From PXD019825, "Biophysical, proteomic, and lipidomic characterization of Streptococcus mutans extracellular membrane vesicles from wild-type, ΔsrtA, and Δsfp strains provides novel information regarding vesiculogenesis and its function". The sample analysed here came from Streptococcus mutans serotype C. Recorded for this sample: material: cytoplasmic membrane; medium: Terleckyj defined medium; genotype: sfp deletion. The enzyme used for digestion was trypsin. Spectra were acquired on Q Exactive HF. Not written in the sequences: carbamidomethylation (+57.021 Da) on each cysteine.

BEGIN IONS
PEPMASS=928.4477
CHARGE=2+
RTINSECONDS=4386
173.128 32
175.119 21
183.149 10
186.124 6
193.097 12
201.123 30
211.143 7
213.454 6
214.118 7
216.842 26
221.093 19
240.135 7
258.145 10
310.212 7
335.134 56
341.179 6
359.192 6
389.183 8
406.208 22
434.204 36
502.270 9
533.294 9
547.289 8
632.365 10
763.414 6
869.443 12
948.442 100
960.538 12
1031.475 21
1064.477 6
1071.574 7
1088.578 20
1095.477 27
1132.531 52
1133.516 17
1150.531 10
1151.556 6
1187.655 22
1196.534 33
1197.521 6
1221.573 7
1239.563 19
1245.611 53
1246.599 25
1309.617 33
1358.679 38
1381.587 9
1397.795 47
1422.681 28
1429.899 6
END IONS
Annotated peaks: y1 = 175.12 | y8 = 948.44 | y9 = 1095.48 | y10 = 1196.53 | y11 = 1309.62 | y12 = 1422.68 | b2 = 221.09 | b3 = 335.13 | b4 = 434.20 | b5 = 547.29 | y9-CH4SO = 1031.48 | y10-CH4SO = 1132.53 | y11-CH4SO = 1245.61 | a2 = 193.10 | a4 = 406.21
Peptide call: GYNVIITM(+15.99)PETMSVER [confident, 99%]
PTMs: oxidation on M8
Mass error: -2.5 ppm
Backbone bonds with an ion: 8 of 15
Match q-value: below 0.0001
Species: Streptococcus mutans
Probable second peptide in the scan: TVVGTPIVQGATVVGTVEK (2+, m/z 928.03): b2 = 201.12 | y5 = 533.29 | y6 = 632.37 | y10 = 960.54 | y14 = 1397.80